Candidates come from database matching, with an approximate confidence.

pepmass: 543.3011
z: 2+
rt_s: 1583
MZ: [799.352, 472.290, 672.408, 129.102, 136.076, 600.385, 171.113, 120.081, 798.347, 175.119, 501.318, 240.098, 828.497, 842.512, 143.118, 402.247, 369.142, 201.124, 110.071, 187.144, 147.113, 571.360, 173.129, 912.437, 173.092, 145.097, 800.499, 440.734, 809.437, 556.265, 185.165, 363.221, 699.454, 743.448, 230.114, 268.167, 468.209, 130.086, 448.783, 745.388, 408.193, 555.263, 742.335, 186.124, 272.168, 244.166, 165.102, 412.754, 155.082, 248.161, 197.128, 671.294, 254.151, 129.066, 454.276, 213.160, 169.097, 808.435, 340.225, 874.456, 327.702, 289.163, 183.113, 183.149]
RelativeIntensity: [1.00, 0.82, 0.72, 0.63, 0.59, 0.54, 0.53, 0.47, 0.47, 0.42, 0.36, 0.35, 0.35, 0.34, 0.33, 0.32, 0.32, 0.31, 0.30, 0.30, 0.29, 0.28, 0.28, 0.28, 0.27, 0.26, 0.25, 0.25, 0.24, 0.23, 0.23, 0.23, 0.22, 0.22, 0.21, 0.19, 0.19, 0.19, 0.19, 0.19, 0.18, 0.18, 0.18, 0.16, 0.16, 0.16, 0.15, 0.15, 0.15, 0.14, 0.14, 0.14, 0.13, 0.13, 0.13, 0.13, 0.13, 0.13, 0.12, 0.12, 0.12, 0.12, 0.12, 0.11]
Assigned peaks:
y(1) 175.119
a(2) 230.114
b(2)-H2O 240.098
y(3) 289.163
b(3)-H2O 369.142
y(4) 402.247
b(4)-H2O 468.209
y(5) 501.318
y(6) 600.385
y(7) 699.454
y(8) 828.497
Interpretation: EQEVVVIGGR (confident)
Calculated mass: 1084.5877 Da
Error: -0.0 ppm
Explained intensity: 19%
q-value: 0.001
Source protein: LD23158p (Dmel\CG2247, Q9VYW5)
Residues: 587-596
Protein's organism: Drosophila melanogaster
Neutral mass: 1084.588 Da

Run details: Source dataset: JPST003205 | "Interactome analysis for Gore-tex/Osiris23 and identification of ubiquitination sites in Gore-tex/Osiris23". The sample analysed here came from Drosophila melanogaster. Experimental condition: strain: Schneider 2 (S2) cells; material: cultured cells; medium: Sf-900II serum-free medium. Proteolytic enzyme: trypsin.